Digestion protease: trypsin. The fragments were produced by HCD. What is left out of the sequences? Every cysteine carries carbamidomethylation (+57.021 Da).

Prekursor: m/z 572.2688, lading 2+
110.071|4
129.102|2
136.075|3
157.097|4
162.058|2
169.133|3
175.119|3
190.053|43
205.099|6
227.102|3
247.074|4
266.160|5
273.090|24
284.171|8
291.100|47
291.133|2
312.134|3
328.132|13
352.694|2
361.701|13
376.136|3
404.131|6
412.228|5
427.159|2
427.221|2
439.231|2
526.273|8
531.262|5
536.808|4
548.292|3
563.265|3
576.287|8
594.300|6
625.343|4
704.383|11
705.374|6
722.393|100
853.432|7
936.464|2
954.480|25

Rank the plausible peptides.
(ac)-M(ox)TMPVNGAHK 0.99

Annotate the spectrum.
* 110.071 = imm. H
* 129.102 = y1-H2O
* 162.058 = a1
* 190.053 = b1
* 227.102 = b2-CH4SO
* 266.160 = y2-H2O
* 273.090 = b2-H2O
* 284.171 = y2
* 291.100 = b2
* 361.701 = y7 2+
* 404.131 = b3-H2O
* 412.228 = y4
* 427.221 = y8 2+
* 439.231 = internal PVNGA
* 526.273 = y5
* 563.265 = parent-H2O 2+
* 576.287 = internal PVNGAH
* 625.343 = y6
* 722.393 = y7
* 853.432 = y8
* 936.464 = y9-H2O
* 954.480 = y9

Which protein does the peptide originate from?
Serine hydroxymethyltransferase, cytosolic (SHMT1, P34896), residues 1 to 10.

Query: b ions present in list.
b1 and b2.